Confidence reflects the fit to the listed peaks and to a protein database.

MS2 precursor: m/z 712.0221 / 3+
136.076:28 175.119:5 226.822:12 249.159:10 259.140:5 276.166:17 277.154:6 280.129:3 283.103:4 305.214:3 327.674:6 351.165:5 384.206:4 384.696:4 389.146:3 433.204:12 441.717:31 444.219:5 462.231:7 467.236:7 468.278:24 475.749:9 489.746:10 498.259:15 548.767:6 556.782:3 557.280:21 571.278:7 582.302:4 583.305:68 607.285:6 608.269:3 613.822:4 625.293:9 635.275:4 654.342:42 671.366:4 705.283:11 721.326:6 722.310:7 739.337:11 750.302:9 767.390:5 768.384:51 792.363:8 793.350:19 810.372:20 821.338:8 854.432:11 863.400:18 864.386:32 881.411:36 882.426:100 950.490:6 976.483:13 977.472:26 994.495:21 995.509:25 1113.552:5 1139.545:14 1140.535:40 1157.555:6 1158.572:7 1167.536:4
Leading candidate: not identified
Measured neutral mass: 2133.044 Da

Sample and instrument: Proteins were proteolysed with trypsin. The instrument was Orbitrap Fusion Lumos.